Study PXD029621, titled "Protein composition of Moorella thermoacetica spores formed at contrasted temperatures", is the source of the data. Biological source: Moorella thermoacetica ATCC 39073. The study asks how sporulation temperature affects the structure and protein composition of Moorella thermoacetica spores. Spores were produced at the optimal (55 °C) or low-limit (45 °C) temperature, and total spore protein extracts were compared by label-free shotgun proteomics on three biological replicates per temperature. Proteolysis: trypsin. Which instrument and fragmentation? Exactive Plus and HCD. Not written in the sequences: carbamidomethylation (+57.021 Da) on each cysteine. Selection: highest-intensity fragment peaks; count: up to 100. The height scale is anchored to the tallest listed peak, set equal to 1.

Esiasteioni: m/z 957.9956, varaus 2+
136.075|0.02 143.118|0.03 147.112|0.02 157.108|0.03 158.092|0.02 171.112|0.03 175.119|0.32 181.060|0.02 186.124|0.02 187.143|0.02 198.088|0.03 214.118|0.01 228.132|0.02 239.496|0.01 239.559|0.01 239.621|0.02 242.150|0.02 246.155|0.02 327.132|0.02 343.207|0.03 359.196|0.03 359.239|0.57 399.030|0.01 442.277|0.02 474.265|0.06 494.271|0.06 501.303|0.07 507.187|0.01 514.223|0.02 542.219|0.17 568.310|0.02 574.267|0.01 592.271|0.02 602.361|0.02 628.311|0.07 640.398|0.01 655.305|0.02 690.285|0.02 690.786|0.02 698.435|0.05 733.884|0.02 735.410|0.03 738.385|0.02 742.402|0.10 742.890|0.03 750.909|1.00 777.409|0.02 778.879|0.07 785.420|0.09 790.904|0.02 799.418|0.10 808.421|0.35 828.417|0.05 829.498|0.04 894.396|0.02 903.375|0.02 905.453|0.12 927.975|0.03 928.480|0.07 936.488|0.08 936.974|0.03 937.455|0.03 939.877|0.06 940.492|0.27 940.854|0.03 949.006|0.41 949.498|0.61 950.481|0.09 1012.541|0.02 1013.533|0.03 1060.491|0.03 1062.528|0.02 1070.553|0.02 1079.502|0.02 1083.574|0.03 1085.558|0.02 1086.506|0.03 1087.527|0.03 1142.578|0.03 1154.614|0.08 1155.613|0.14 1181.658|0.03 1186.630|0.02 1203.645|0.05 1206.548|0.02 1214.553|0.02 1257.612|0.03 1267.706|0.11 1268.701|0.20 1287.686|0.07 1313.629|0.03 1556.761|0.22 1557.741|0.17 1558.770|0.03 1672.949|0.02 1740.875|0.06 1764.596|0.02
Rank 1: VAEDGRTVEEQVKDLAR (0.99)
Molecular formula: C79H135N25O30; Theoretical neutral mass: 1913.9807 Da; Mass error: -2.1 ppm; Backbone bonds with an ion: 13 of 16; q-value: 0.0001; Protein: 2-hydroxyglutaryl-CoA dehydratase, D-component (Moth_1418, Q2RIK8)
Fragment annotation: {"175.119": "y1", "246.155": "y2", "359.239": "y3", "474.265": "y4", "602.361": "y5", "1186.630": "y10", "1287.686": "y11", "750.909": "y13++", "808.421": "y14++", "171.112": "b2", "628.311": "b6", "828.417": "b8", "1086.506": "b10", "1214.553": "b11", "1313.629": "b12", "1556.761": "b14", "778.879": "b14++", "1740.875": "b16", "157.108": "y1-H2O", "158.092": "y1-NH3", "1070.553": "y9-NH3", "742.402": "y13-NH3++", "799.418": "y14-H2O++", "143.118": "a2", "228.132": "internal QV"}